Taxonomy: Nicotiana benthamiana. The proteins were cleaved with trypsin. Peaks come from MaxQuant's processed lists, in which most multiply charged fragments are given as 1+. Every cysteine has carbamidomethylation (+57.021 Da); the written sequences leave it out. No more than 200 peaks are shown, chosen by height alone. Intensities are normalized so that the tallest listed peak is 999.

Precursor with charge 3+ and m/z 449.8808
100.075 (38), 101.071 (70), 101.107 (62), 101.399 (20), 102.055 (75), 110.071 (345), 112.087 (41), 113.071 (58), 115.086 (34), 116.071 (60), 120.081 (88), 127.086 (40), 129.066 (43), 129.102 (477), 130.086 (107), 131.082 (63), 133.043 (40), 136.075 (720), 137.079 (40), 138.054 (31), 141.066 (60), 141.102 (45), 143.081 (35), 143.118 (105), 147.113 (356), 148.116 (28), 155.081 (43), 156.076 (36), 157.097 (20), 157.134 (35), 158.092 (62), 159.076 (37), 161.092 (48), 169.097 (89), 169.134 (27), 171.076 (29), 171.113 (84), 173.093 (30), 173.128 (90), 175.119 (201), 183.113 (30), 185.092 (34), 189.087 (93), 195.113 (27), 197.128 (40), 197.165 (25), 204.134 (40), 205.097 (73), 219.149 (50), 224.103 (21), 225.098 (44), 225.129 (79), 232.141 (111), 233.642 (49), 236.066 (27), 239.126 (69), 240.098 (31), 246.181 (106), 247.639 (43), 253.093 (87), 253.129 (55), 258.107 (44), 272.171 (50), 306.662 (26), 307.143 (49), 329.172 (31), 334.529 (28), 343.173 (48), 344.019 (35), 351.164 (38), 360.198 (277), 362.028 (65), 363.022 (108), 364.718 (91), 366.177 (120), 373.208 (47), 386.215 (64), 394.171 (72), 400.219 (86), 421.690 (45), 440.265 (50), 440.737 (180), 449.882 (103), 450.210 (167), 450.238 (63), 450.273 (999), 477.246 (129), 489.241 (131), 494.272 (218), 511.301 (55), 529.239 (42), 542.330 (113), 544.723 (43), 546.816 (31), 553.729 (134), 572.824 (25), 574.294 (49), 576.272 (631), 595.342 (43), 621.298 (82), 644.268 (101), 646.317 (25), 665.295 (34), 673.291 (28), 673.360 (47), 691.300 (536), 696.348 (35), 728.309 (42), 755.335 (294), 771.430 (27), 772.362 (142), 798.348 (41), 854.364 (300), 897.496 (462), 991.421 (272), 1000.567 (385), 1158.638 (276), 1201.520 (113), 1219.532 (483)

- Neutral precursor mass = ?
  1346.621 Da. Working: subtract the proton mass 1.00728 from the m/z, then multiply by 3.

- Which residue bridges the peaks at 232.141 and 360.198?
  Observed 128.057, residue mass 128.059, matched to glutamine (Q).

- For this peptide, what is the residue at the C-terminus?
  It is arginine (R).

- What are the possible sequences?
  * KLDHYDSEQGR - firm, 99%

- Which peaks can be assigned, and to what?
  y1 +R 175.119 | y2 +G 232.141 | y3 +Q 360.198 | y4 +E 489.241 | y5 +S 576.272 | y6 +D 691.300 | y7 +Y 854.364 | y8 +H 991.421 | y9(2+) +D 553.729 | y10 +L 1219.532 | b4 494.272 | b4(2+) 247.639 | b5(2+) +Y 329.172 | b6 +D 772.362 | y1-NH3 158.092 | y3-NH3 343.173 | y6-H2O 673.291 | y9-H2O(2+) 544.723 | y10-H2O 1201.520 | b4-NH3 477.246 | b4-NH3(2+) 239.126 | b6-NH3 755.335 | b7-NH3(2+) 421.690 | a1 101.107 | p(3+) 449.882 | internal DH-CO 225.098 | internal EQ-H2O 240.098 | internal DH 253.093 | internal EQ 258.107 | internal LDH 366.177 | internal LDHY 529.239 | imm. Q 101.071 | imm. E 102.055 | imm. H 110.071 | imm. R-NH3 112.087 | imm. Y 136.075 | imm. Y iso1 137.079

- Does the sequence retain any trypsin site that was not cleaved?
  After K1; 1 in total.

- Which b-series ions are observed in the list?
  b4, b5 and b6.

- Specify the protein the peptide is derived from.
  Uncharacterized protein LOC107761629 (LOC107761629, A0AC58T9L0, Nicotiana tabacum), residues 342 to 352.